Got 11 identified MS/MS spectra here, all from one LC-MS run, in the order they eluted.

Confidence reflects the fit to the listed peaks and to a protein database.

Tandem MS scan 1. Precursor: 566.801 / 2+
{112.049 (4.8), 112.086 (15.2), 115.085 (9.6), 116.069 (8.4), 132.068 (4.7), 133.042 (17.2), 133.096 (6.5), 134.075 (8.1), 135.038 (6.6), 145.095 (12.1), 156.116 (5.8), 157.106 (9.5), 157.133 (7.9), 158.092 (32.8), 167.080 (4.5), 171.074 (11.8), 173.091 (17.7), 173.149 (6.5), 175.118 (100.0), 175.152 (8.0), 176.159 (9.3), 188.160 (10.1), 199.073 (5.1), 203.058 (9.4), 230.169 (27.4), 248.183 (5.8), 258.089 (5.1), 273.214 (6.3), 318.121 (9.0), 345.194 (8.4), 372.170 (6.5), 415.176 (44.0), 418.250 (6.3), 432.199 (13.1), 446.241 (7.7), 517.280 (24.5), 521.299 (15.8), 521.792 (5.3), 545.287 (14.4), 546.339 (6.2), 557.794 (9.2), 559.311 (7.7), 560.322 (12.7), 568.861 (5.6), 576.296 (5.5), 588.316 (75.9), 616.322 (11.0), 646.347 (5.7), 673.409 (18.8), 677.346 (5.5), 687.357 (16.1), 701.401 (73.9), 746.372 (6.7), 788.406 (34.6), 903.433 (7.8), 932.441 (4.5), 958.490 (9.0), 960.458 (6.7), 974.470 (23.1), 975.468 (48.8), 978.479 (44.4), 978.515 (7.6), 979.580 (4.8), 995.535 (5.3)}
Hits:
  (+229.16)-DTAALPC(+57.02)R: almost certain, 99%
Molecular formula: C44[13C]4H82N13[15N]O15S; Intensity explained: 63%; Backbone bonds with an ion: 6 of 7; From protein: RING-type E3 ubiquitin transferase (HaLaN_03459, A0A699YEH9); Order not fixed by the main ion series: P6-C7
Assignments:
- 175.118: y1
- 588.316: b4
- 701.401: b5
- 415.176: y3-NH3
- 788.406: y7
- 158.092: y1-NH3
- 230.169: tag ion
- 517.280: b3
- 673.409: a5
- 173.091: internal-TA
- 133.042: Imm-C(cam)
- 687.357: y6
- 112.086: Imm-R-NH3
- 545.287: y4
- 432.199: y3
- 560.322: a4
- 145.095: internal-TA-CO
- 616.322: y5
- 157.106: y1-H2O
- 557.794: precursor-H2O++
- 318.121: y2-NH3
- 958.490: b7
- 345.194: b1
- 446.241: b2
- 418.250: a2
- 258.089: internal-PC(+57.02)

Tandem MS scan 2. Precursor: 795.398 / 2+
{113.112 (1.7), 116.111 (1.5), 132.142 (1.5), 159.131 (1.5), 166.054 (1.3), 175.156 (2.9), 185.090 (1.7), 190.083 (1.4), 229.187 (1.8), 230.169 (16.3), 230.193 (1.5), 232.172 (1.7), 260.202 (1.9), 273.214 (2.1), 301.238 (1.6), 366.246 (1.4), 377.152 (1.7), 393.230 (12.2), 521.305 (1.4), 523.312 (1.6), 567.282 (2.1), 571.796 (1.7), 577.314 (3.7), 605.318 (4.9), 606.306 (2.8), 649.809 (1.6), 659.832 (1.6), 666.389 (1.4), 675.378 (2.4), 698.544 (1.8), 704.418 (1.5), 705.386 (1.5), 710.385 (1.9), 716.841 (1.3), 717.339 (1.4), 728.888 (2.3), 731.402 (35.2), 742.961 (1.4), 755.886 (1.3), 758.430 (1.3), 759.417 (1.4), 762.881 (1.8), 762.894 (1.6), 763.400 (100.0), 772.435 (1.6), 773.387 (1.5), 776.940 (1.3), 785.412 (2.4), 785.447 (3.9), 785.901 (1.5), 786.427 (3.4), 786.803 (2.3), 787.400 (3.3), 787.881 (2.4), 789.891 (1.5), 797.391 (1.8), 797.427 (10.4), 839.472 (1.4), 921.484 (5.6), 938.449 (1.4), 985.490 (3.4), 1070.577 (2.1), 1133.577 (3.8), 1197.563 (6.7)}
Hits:
  (+229.16)-YPDM(+15.99)VSEM(+15.99)K(+229.16): highly likely, 90%
Molecular formula: C63[13C]8H114N12[15N]2O22S2; Intensity explained: 52%; Backbone bonds with an ion: 4 of 8; Order not fixed by the main ion series: P2-D3, M4-S6, M8-K9
Assignments:
- 763.400: precursor-CH4SO++
- 230.169: tag ion
- 393.230: b1
- 1197.563: y8
- 605.318: b3
- 1133.577: y8-CH4SO
- 577.314: a3
- 985.490: y6
- 523.312: y2
- 938.449: b6

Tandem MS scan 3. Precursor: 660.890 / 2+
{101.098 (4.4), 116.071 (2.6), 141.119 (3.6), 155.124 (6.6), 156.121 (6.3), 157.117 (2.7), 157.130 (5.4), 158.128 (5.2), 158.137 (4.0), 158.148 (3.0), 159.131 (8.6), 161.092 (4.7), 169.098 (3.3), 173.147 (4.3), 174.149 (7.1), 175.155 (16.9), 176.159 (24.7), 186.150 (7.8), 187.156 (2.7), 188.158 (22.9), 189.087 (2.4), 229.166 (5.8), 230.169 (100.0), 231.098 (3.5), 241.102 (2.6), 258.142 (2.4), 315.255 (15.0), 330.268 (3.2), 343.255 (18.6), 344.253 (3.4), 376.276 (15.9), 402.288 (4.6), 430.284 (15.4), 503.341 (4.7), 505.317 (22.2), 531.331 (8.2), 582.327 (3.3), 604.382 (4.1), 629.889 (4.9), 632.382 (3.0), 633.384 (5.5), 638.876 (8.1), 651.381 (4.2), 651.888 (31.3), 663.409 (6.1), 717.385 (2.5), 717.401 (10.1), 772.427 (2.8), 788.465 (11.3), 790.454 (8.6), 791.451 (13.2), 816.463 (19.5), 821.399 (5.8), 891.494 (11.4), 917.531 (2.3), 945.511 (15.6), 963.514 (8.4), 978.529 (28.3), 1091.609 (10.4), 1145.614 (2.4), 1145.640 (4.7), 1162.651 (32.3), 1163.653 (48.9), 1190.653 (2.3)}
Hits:
  (+229.16)-LSTEGVEK(+229.16): almost certain, 99%
Molecular formula: C52[13C]8H103N11[15N]2O19; Intensity explained: 51%; Backbone bonds with an ion: 6 of 7; Order not fixed by the main ion series: E4-G5
Assignments:
- 230.169: tag ion
- 651.888: precursor-H2O++
- 978.529: y7
- 505.317: y2
- 816.463: b6
- 343.255: b1
- 376.276: y1
- 945.511: b7
- 430.284: b2
- 315.255: a1
- 891.494: y6
- 788.465: a6
- 717.401: b5
- 790.454: y5
- 531.331: b3
- 503.341: a3
- 402.288: a2
- 604.382: y3
- 772.427: y5-H2O

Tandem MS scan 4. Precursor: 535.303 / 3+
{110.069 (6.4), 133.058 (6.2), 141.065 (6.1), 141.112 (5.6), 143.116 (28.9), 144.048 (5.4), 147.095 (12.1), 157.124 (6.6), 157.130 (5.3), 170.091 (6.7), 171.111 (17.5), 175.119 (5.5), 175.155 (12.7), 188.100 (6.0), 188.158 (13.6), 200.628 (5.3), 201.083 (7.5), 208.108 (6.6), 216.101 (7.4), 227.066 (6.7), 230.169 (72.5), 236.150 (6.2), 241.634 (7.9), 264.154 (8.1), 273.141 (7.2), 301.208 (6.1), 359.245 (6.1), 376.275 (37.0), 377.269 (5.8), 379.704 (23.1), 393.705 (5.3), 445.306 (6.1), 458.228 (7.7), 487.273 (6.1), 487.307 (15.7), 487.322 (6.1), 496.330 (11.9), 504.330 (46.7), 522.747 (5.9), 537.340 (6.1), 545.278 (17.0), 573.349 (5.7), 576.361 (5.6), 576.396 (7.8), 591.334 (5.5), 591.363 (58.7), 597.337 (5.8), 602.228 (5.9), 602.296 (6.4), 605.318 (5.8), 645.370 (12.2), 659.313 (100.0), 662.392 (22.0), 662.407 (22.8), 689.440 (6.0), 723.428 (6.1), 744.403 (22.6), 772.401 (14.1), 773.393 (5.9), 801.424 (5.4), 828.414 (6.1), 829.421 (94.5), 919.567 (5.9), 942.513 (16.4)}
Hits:
  (+229.16)-AEDGGLGLASQK(+229.16): almost certain, 99%
Molecular formula: C63[13C]8H120N16[15N]2O23; Intensity explained: 65%; Backbone bonds with an ion: 10 of 11; Order not fixed by the main ion series: E2-D3
Assignments:
- 659.313: b5
- 829.421: b7
- 230.169: tag ion
- 591.363: y3
- 504.330: y2
- 376.275: y1
- 143.116: internal-GL-CO
- 662.407: y4
- 744.403: a6
- 171.111: internal-GL
- 545.278: b3
- 942.513: b8
- 487.307: y2-NH3
- 772.401: b6
- 645.370: y4-NH3
- 602.296: b4
- 301.208: b1
- 359.245: y1-NH3
- 573.349: y3-H2O
- 801.424: a7

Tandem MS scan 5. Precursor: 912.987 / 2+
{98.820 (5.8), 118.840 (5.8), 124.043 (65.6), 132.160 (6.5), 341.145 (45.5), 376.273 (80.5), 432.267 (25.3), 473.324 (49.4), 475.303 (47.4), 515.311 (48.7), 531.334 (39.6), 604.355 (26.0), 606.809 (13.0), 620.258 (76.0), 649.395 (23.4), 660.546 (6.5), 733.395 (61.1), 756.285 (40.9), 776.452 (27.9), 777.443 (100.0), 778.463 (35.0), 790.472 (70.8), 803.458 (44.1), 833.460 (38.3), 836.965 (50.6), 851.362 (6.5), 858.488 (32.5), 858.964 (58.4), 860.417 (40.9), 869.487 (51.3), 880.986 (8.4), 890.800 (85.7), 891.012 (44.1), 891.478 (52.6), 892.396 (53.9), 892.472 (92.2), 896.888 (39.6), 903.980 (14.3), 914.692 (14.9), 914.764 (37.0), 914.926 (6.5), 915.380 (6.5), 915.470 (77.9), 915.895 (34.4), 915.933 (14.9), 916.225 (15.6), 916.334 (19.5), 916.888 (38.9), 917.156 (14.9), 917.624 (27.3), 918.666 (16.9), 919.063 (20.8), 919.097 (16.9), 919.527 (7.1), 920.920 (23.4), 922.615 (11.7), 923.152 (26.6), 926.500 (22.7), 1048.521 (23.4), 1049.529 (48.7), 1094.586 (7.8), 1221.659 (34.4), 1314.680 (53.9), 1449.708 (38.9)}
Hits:
  (+229.16)-TTATEVTDQIC(+57.02)K(+229.16): almost certain, 99%
Molecular formula: C71[13C]8H135N17[15N]2O27S; Intensity explained: 23%; Backbone bonds with an ion: 7 of 11; From protein: Ribosomal_S13_N domain-containing protein (HaLaN_30603, A0A6A0AF72); Order not fixed by the main ion series: T1-T2, A3-T4, V6-T7, I10-C11
Assignments:
- 777.443: y4
- 892.472: y5
- 376.273: y1
- 733.395: b5
- 475.303: a3
- 1449.708: b11
- 604.355: b4
- 432.267: b2
- 649.395: y3
- 1048.521: b8
- 903.980: precursor-H2O++

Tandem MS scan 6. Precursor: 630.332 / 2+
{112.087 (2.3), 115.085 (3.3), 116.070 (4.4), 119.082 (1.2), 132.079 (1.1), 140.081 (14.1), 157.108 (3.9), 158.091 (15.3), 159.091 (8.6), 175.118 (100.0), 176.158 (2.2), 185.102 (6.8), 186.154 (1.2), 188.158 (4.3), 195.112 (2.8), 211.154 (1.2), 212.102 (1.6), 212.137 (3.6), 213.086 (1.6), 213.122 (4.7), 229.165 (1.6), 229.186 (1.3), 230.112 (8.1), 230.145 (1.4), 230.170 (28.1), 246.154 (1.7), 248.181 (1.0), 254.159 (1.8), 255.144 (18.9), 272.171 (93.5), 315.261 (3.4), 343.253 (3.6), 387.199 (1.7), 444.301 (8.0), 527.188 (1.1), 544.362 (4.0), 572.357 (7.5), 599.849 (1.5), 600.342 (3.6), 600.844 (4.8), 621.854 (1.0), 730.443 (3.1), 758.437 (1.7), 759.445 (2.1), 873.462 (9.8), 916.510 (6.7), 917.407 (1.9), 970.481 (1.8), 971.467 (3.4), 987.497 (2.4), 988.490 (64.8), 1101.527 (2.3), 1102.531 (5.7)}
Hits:
  (+229.16)-LTQWDDPR: almost certain, 99%
Molecular formula: C53[13C]4H87N14[15N]O17; Intensity explained: 82%; Backbone bonds with an ion: 7 of 7; From protein: Phosphate transport system substrate-binding protein (HaLaN_19499, A0A699ZUW7); Order not fixed by the main ion series: none
Assignments:
- 175.118: y1
- 272.171: y2
- 988.490: b6
- 230.170: tag ion
- 255.144: y2-NH3
- 158.091: y1-NH3
- 873.462: b5
- 159.091: Imm-W
- 230.112: internal-TQ
- 444.301: b2
- 572.357: b3
- 544.362: a3
- 157.108: y1-H2O
- 343.253: b1
- 971.467: b6-NH3
- 315.261: a1
- 730.443: a4
- 112.087: Imm-R-NH3
- 917.407: y7
- 254.159: y2-H2O
- 970.481: b6-H2O
- 758.437: b4
- 387.199: y3
- 213.086: internal-DP
- 212.102: internal-TQ-H2O

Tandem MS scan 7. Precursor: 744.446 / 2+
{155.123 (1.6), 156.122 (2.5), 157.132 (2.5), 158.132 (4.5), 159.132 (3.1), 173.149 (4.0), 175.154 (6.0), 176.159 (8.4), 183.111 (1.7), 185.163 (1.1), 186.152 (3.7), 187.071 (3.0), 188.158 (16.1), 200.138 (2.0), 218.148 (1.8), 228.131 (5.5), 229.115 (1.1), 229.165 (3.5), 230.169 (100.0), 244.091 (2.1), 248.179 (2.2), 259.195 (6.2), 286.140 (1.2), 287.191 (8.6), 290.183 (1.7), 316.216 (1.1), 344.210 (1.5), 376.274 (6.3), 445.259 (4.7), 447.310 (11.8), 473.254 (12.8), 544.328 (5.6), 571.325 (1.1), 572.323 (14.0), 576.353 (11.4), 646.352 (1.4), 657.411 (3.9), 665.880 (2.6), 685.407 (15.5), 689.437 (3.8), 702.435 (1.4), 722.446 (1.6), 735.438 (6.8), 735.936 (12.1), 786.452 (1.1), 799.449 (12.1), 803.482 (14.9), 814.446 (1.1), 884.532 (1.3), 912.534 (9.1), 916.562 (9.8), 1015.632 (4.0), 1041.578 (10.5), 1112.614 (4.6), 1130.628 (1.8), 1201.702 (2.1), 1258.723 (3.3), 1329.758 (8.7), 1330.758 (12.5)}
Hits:
  (+229.16)-GGEVINIEAK(+229.16): almost certain, 99%
Molecular formula: C60[13C]8H116N14[15N]2O20; Intensity explained: 75%; Backbone bonds with an ion: 9 of 9; Order not fixed by the main ion series: none
Assignments:
- 230.169: tag ion
- 685.407: b5
- 803.482: y5
- 572.323: b4
- 473.254: b3
- 799.449: b6
- 735.936: precursor-NH3++
- 447.310: y2
- 576.353: y3
- 1041.578: b8
- 916.562: y6
- 912.534: b7
- 287.191: b1
- 735.438: precursor-H2O++
- 376.274: y1
- 259.195: a1
- 544.328: a4
- 228.131: internal-IN
- 445.259: a3
- 1112.614: b9
- 1015.632: y7
- 657.411: a5
- 689.437: y4
- 187.071: internal-GE
- 1201.702: y9
- 200.138: internal-IN-CO
- 344.210: b2
- 884.532: a7
- 286.140: internal-GEV
- 786.452: y5-NH3
- 316.216: a2

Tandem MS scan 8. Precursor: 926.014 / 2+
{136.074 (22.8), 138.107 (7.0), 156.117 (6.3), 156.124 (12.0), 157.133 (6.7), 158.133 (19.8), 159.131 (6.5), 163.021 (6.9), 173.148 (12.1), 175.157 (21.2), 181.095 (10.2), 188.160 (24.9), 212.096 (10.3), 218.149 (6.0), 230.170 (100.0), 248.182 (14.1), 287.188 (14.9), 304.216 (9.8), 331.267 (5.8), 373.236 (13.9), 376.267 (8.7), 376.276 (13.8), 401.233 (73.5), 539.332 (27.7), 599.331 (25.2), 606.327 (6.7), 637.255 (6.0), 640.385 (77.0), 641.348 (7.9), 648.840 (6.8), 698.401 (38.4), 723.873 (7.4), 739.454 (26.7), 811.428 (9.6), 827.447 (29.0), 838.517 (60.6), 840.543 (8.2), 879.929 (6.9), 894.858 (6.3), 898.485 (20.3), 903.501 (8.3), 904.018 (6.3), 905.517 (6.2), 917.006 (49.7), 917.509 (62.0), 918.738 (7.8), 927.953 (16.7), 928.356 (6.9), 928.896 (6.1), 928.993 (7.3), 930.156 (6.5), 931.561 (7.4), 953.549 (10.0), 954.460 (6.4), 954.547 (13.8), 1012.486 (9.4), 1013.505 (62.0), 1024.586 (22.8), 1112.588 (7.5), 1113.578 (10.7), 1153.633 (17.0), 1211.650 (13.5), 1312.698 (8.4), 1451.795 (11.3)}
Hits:
  (+229.16)-GNPTVEADVVTYK(+229.16): almost certain, 99%
Molecular formula: C77[13C]8H137N17[15N]2O26; Intensity explained: 67%; Backbone bonds with an ion: 11 of 12; From protein: phosphopyruvate hydratase (HaLaN_24834, A0A699ZXB8); Order not fixed by the main ion series: P3-T4
Assignments:
- 230.170: tag ion
- 640.385: y3
- 401.233: b2
- 1013.505: b8
- 917.509: precursor-NH3++
- 838.517: y5
- 917.006: precursor-H2O++
- 698.401: b5
- 827.447: b6
- 539.332: y2
- 739.454: y4
- 599.331: b4
- 136.074: Imm-Y
- 1024.586: y7
- 898.485: b7
- 1153.633: y8
- 287.188: b1
- 373.236: a2
- 376.276: y1
- 1211.650: b10
- 953.549: y6
- 1312.698: b11
- 1112.588: b9

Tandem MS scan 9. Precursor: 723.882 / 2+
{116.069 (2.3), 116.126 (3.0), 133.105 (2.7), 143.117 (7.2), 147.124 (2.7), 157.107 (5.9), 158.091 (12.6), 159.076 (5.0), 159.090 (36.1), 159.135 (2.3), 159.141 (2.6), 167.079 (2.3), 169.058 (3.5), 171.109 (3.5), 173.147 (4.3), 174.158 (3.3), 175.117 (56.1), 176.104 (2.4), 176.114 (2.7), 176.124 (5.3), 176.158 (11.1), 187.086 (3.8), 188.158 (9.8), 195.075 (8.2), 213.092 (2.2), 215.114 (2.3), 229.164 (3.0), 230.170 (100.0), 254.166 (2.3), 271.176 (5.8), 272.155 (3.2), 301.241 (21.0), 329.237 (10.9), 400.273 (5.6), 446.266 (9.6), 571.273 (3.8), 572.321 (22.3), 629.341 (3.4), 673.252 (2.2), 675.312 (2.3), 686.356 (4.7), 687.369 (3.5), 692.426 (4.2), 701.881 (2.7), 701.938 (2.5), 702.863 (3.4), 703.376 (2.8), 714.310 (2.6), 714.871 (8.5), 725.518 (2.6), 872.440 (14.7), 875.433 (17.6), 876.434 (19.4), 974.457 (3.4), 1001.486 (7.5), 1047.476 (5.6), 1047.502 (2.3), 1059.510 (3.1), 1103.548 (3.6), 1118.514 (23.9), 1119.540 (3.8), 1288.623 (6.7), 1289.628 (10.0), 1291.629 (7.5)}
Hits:
  (+229.16)-VAGDGGWETGLR: almost certain, 99%
Molecular formula: C60[13C]4H100N17[15N]O20; Intensity explained: 70%; Backbone bonds with an ion: 8 of 11; Order not fixed by the main ion series: G3-D4, T9-L11
Assignments:
- 230.170: tag ion
- 175.117: y1
- 159.090: Imm-W
- 1118.514: y11
- 572.321: b4
- 301.241: a1
- 876.434: y8 isotope
- 875.433: y8
- 872.440: b7
- 158.091: y1-NH3
- 329.237: b1
- 446.266: y4
- 714.871: precursor-H2O++
- 1001.486: b8
- 157.107: y1-H2O
- 271.176: y2-NH3
- 400.273: b2
- 1047.476: y10
- 159.076: internal-TG
- 686.356: b6
- 629.341: b5

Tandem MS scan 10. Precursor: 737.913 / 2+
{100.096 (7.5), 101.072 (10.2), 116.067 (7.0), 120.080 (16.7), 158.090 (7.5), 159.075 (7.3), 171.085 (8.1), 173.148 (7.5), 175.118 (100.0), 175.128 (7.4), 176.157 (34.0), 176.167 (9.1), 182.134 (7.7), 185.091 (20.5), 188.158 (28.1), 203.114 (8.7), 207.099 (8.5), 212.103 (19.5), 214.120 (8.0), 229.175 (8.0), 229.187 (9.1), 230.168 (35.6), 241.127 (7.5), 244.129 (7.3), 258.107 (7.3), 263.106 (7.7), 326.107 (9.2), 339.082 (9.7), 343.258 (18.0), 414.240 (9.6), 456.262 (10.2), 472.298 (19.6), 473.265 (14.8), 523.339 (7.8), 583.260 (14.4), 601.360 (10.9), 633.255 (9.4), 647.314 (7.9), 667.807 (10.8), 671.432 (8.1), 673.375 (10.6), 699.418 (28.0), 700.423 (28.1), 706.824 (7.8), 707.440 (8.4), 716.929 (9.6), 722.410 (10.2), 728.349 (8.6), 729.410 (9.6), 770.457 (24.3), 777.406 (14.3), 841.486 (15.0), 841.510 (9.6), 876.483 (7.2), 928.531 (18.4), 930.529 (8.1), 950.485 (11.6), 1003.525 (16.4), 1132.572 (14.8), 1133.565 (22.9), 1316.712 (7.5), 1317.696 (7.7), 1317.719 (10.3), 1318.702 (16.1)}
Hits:
  (+229.16)-LEQVAASPFQR: almost certain, 99%
Molecular formula: C63[13C]4H108N17[15N]O19; Intensity explained: 38%; Backbone bonds with an ion: 7 of 10; From protein: WHEP-TRS domain-containing protein (HaLaN_23867, A0A699ZV93); Order not fixed by the main ion series: Q3-V4, P8-Q10
Assignments:
- 175.118: y1
- 230.168: tag ion
- 699.418: b4
- 770.457: b5
- 472.298: b2
- 928.531: b7
- 343.258: b1
- 120.080: Imm-F
- 1003.525: y9
- 1132.572: y10
- 101.072: Imm-Q
- 729.410: precursor-NH3++
- 841.510: b6
- 671.432: a4
- 158.090: y1-NH3

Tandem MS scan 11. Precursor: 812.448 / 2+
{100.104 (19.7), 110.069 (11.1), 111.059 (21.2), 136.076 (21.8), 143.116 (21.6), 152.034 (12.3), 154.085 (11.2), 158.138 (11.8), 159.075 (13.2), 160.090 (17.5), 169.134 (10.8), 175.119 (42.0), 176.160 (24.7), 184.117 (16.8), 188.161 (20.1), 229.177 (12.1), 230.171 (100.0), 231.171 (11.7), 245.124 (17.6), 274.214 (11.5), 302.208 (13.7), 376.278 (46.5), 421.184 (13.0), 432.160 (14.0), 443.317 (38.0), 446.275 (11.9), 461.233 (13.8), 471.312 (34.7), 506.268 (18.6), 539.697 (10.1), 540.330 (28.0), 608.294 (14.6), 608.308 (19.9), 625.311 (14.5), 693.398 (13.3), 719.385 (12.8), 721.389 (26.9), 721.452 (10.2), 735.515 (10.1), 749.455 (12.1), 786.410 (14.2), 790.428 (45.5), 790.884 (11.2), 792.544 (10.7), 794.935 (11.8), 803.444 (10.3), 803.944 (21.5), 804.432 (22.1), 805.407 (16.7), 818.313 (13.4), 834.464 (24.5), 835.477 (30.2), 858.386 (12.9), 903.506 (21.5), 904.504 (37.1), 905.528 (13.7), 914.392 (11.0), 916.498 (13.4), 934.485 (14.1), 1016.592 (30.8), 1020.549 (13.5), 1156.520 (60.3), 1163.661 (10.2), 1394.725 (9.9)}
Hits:
  (+229.16)-AC(+57.02)FLIANNDK(+229.16): almost certain, 99%
Molecular formula: C66[13C]8H120N16[15N]2O20S; Intensity explained: 32%; Backbone bonds with an ion: 6 of 9; Order not fixed by the main ion series: A1-C2, N7-D9
Assignments:
- 230.171: tag ion
- 376.278: y1
- 790.428: y5
- 1016.592: y7
- 721.389: b4
- 834.464: b5
- 903.506: y6
- 803.944: precursor-NH3++
- 608.308: b3
- 461.233: b2
- 905.528: b6
- 693.398: a4
- 719.385: y4
- 803.444: precursor-H2O++
- 1163.661: y8

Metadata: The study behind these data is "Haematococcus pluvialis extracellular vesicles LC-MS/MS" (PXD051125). enzyme=trypsin.